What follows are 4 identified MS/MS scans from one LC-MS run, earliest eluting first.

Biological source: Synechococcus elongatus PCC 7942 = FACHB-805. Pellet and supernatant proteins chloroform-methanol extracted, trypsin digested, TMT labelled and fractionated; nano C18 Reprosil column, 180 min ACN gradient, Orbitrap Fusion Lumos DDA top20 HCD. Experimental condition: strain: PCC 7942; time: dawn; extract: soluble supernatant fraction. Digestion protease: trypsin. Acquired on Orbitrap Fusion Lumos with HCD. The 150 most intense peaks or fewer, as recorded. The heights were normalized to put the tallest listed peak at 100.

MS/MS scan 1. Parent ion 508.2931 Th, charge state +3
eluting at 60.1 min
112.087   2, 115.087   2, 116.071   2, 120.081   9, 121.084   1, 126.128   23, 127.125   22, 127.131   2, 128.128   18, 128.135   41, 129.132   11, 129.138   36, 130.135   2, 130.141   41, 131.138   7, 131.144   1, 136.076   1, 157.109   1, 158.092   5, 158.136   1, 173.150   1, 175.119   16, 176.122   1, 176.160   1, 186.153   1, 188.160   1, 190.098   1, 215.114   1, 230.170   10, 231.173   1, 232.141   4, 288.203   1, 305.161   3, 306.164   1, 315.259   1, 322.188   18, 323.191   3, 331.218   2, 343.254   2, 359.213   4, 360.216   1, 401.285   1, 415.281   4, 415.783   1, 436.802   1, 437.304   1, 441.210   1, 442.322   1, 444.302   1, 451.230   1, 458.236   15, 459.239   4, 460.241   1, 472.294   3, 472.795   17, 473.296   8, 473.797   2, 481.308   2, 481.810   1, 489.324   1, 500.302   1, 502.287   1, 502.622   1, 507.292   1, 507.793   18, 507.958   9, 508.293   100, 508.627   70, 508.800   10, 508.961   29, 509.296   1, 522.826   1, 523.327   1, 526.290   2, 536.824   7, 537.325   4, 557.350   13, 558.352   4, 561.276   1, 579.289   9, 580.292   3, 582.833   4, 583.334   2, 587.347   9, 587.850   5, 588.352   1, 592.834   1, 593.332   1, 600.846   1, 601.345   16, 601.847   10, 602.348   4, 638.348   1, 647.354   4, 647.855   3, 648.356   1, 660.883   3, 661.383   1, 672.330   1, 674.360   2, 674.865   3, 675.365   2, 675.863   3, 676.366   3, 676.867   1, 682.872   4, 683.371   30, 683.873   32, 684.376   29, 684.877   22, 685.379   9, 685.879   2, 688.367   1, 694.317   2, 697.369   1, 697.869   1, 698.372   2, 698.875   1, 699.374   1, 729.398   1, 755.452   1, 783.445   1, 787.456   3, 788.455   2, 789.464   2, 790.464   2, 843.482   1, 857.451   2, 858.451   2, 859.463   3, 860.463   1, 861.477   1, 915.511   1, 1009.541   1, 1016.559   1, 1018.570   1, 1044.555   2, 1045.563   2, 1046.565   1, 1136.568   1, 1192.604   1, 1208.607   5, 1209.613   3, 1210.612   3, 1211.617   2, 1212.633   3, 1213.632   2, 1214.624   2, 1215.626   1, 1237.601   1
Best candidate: (tmt)-ELK(tmt)DQEFR, probability 0.99
Peak labels: 175.119 y1, 322.188 y2, 451.230 y3, 579.289 y4, 694.317 y5, 526.290 y6++, 582.833 y7++, 359.213 b1, 472.294 b2, 415.281 b3++, 472.795 b4++, 536.824 b5++, 601.345 b6++, 157.109 y1-H2O, 158.092 y1-NH3, 305.161 y2-NH3, 561.276 y4-H2O, 592.834 b6-NH3++, 331.218 a1, 444.302 a2, 502.287 prec-H2O+++, 502.622 prec-NH3+++, 508.293 prec+++, 112.087 Imm-R-NH3, 120.081 Imm-F, 230.170 intact tag, 126.128 tag reporter, 127.125 tag reporter, 127.131 tag reporter, 128.128 tag reporter, 128.135 tag reporter, 129.132 tag reporter, 129.138 tag reporter, 130.135 tag reporter, 130.141 tag reporter, 131.138 tag reporter, 131.144 tag reporter, 121.084 Imm-F 13C, 176.122 y1 13C, 231.173 intact tag 13C, 306.164 y2-NH3 13C, 323.191 y2 13C, 360.216 b1 13C, 415.783 b3++ 13C, 473.296 b4++ 13C, 473.797 b4++ 13C2, 508.627 prec+++ 13C, 508.961 prec+++ 13C2, 509.296 prec+++ 13C3, 537.325 b5++ 13C, 580.292 y4 13C, 583.334 y7++ 13C, 593.332 b6-NH3++ 13C, 601.847 b6++ 13C, 602.348 b6++ 13C2

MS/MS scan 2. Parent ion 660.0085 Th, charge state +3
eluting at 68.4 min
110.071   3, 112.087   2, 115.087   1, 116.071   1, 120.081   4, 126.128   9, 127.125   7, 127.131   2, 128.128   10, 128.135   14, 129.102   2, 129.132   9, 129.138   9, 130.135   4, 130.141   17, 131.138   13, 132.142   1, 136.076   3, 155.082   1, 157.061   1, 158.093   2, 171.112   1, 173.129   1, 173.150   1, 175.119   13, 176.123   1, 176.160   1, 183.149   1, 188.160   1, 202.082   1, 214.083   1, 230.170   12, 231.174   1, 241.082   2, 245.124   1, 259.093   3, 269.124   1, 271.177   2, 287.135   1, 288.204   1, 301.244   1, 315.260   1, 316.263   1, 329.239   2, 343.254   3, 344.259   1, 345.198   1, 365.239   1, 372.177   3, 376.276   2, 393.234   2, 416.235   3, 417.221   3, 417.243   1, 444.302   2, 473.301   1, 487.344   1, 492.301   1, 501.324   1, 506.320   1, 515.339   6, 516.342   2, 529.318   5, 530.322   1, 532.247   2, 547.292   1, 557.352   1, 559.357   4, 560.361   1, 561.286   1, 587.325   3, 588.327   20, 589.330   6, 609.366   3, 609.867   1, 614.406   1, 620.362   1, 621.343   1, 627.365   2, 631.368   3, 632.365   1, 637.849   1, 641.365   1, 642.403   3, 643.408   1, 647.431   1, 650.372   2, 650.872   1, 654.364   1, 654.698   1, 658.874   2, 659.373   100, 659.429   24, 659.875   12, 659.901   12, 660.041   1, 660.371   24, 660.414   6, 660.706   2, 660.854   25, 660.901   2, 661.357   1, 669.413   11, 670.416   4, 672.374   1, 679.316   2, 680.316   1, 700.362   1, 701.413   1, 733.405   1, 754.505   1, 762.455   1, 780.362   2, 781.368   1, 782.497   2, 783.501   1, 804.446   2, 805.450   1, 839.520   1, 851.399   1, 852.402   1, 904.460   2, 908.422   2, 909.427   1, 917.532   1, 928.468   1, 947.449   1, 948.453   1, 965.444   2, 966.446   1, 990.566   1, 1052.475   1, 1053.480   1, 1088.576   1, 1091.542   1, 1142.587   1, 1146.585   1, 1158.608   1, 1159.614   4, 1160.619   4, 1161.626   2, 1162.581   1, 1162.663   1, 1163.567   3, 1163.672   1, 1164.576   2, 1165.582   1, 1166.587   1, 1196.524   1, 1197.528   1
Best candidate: (tmt)-LTAPGIGSSGGATFDQNR, probability 0.99
Peak labels: 175.119 y1, 417.221 y3, 532.247 y4, 679.316 y5, 780.362 y6, 851.399 y7, 908.422 y8, 965.444 y9, 1052.475 y10, 1196.524 y12, 343.254 b1, 444.302 b2, 515.339 b3, 669.413 b5, 782.497 b6, 839.520 b7, 158.093 y1-NH3, 315.260 a1, 487.344 a3, 754.505 a6, 202.082 internal SGG, 287.135 internal GGAT, 112.087 Imm-R-NH3, 120.081 Imm-F, 230.170 intact tag, 126.128 tag reporter, 127.125 tag reporter, 127.131 tag reporter, 128.128 tag reporter, 128.135 tag reporter, 129.132 tag reporter, 129.138 tag reporter, 130.135 tag reporter, 130.141 tag reporter, 131.138 tag reporter, 132.142 tag reporter 13C, 176.123 y1 13C, 231.174 intact tag 13C, 344.259 b1 13C, 516.342 b3 13C, 670.416 b5 13C, 680.316 y5 13C, 781.368 y6 13C, 783.501 b6 13C, 852.402 y7 13C, 909.427 y8 13C, 966.446 y9 13C, 1053.480 y10 13C, 1197.528 y12 13C

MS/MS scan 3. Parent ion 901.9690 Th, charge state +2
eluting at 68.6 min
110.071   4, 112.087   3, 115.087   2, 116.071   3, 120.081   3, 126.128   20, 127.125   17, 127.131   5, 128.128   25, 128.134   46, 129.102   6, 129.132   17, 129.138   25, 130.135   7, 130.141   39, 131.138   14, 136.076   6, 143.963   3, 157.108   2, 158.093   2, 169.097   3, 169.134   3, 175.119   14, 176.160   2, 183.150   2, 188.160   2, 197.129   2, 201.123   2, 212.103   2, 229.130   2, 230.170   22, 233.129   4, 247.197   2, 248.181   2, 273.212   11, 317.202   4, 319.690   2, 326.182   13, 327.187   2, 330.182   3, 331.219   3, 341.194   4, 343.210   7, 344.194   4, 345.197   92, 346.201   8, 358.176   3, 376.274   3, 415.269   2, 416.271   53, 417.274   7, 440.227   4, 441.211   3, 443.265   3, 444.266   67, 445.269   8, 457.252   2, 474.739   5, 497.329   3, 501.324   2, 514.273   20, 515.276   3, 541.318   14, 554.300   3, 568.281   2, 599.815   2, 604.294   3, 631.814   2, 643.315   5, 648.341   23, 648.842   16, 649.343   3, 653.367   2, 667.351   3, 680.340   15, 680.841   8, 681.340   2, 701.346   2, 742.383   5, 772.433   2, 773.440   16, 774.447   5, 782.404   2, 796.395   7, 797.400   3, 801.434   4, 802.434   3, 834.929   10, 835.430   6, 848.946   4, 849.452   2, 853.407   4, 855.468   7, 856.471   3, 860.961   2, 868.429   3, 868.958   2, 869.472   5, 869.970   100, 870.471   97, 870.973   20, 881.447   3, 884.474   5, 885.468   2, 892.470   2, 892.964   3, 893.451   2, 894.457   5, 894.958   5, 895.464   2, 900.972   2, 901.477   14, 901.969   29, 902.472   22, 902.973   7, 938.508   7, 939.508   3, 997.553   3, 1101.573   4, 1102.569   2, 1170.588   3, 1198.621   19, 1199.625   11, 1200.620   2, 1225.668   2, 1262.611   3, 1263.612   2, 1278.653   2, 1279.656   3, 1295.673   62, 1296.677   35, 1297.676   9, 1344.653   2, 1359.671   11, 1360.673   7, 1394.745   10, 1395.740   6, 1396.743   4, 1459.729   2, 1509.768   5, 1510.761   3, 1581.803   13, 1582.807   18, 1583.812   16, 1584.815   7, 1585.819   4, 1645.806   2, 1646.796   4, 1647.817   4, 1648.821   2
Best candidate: (tmt)-DVPPYM(ox)LVEGNPAR, probability 0.99
Peak labels: 175.119 y1, 343.210 y3, 457.252 y4, 514.273 y5, 643.315 y6, 742.383 y7, 855.468 y8, 1262.611 y11, 631.814 y11++, 1359.671 y12, 680.340 y12++, 345.197 b1, 444.266 b2, 541.318 b3, 801.434 b5, 157.108 y1-H2O, 158.093 y1-NH3, 229.130 y2-NH3, 326.182 y3-NH3, 440.227 y4-NH3, 938.508 y9-CH4SO, 1101.573 y10-CH4SO, 1198.621 y11-CH4SO, 599.815 y11-CH4SO++, 1295.673 y12-CH4SO, 648.341 y12-CH4SO++, 1394.745 y13-CH4SO, 884.474 b6-CH4SO, 997.553 b7-CH4SO, 1225.668 b9-CH4SO, 1396.743 b11-CH4SO, 317.202 a1, 416.271 a2, 773.440 a5, 869.970 prec-CH4SO++, 892.964 prec-H2O++, 893.451 prec-NH3++, 901.969 prec++, 169.097 internal PA, 169.134 internal VP-CO, 197.129 internal VP, 212.103 internal NP, 358.176 internal PPY, 112.087 Imm-R-NH3, 136.076 Imm-Y, 230.170 intact tag, 126.128 tag reporter, 127.125 tag reporter, 127.131 tag reporter, 128.128 tag reporter, 128.134 tag reporter, 129.132 tag reporter, 129.138 tag reporter, 130.135 tag reporter, 130.141 tag reporter, 131.138 tag reporter, 327.187 y3-NH3 13C, 346.201 b1 13C, 417.274 a2 13C, 445.269 b2 13C, 515.276 y5 13C, 648.842 y12-CH4SO++ 13C, 649.343 y12-CH4SO++ 13C2, 680.841 y12++ 13C, 681.340 y12++ 13C2, 774.447 a5 13C, 802.434 b5 13C, 856.471 y8 13C, 870.471 prec-CH4SO++ 13C, 870.973 prec-CH4SO++ 13C2, 885.468 b6-CH4SO 13C, 902.472 prec++ 13C, 902.973 prec++ 13C2, 939.508 y9-CH4SO 13C, 1102.569 y10-CH4SO 13C, 1199.625 y11-CH4SO 13C, 1200.620 y11-CH4SO 13C2, 1263.612 y11 13C, 1296.677 y12-CH4SO 13C, 1297.676 y12-CH4SO 13C2, 1360.673 y12 13C, 1395.740 y13-CH4SO 13C

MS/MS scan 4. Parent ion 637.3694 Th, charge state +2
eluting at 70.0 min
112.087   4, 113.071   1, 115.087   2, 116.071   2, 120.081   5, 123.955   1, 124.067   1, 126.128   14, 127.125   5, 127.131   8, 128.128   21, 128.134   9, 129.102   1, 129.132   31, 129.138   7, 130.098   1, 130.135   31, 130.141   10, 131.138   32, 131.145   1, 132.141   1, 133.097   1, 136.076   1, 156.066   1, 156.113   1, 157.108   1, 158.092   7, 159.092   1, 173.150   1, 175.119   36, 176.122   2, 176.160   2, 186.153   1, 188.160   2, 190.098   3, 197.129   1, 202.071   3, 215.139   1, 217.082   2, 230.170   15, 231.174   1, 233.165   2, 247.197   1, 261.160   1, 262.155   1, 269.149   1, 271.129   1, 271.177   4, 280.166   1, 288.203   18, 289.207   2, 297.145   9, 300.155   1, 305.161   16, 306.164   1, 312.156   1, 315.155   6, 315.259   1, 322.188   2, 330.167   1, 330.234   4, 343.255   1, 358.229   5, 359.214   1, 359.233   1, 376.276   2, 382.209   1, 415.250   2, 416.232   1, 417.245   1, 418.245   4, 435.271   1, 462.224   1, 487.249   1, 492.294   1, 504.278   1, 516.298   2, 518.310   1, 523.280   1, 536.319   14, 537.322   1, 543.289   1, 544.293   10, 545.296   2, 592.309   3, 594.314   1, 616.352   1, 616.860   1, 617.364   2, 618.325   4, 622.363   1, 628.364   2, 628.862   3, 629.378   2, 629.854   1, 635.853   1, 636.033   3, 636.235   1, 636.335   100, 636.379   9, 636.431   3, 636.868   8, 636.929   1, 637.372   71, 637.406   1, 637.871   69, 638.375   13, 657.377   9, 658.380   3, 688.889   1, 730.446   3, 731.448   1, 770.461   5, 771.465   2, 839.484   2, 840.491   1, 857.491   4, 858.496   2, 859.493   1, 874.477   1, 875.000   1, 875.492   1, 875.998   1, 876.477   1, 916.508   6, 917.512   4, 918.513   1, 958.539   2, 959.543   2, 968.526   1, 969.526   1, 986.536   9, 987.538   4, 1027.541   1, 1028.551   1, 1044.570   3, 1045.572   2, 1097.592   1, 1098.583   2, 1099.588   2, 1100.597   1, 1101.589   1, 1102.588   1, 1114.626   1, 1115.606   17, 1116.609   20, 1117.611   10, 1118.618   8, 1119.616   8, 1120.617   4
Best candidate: (tmt)-QGEILSELR, probability 0.99
Peak labels: 175.119 y1, 288.203 y2, 417.245 y3, 504.278 y4, 617.364 y5, 730.446 y6, 916.508 y8, 358.229 b1, 415.250 b2, 544.293 b3, 657.377 b4, 770.461 b5, 857.491 b6, 986.536 b7, 157.108 y1-H2O, 158.092 y1-NH3, 271.177 y2-NH3, 487.249 y4-NH3, 839.484 b6-H2O, 968.526 b7-H2O, 330.234 a1, 516.298 a3, 629.378 a4, 958.539 a7, 628.364 prec-H2O++, 628.862 prec-NH3++, 637.372 prec++, 217.082 internal SE, 300.155 internal GEI, 312.156 internal LSE-H2O, 330.167 internal LSE, 112.087 Imm-R-NH3, 230.170 intact tag, 126.128 tag reporter, 127.125 tag reporter, 127.131 tag reporter, 128.128 tag reporter, 128.134 tag reporter, 129.132 tag reporter, 129.138 tag reporter, 130.135 tag reporter, 130.141 tag reporter, 131.138 tag reporter, 131.145 tag reporter, 132.141 tag reporter 13C, 176.122 y1 13C, 231.174 intact tag 13C, 289.207 y2 13C, 359.233 b1 13C, 545.296 b3 13C, 637.871 prec++ 13C, 638.375 prec++ 13C2, 658.380 b4 13C, 731.448 y6 13C, 771.465 b5 13C, 840.491 b6-H2O 13C, 858.496 b6 13C, 859.493 b6 13C2, 917.512 y8 13C, 918.513 y8 13C2, 959.543 a7 13C, 969.526 b7-H2O 13C, 987.538 b7 13C